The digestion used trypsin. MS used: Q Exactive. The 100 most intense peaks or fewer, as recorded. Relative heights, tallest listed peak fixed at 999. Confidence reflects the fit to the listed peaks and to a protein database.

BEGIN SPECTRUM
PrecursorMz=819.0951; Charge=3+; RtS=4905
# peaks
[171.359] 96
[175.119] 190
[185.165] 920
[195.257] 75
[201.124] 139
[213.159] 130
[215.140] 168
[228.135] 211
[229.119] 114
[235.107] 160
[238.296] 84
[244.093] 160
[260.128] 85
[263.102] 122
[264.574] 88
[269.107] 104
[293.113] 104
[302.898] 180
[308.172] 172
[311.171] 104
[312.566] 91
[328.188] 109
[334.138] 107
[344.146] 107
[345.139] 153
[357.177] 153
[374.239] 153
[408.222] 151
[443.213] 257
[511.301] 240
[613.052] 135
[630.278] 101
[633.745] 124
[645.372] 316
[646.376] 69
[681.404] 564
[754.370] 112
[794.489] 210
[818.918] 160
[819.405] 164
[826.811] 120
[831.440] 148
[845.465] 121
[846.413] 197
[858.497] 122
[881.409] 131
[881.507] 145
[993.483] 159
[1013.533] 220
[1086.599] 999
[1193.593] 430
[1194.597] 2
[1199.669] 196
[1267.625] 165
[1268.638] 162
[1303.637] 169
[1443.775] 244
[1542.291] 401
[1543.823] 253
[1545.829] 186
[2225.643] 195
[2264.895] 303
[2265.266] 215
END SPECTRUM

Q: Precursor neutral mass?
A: With 1.00728 as the proton mass, (m/z − 1.00728) × 3 = 2454.263 Da.

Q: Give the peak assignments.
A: 374.239 y3, 511.301 y4, 681.404 y6, 794.489 y7, 1086.599 y9, 1199.669 y10, 1543.823 y13, 213.159 b2, 328.188 b3, 443.213 b4, 1013.533 b9, 185.165 a2, 308.172 int. GLH, 344.146 int. DDL, 345.139 int. TDQ, 357.177 int. LEN

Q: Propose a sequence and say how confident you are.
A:
* IVDDLENITDQLYEIGLHINK | confident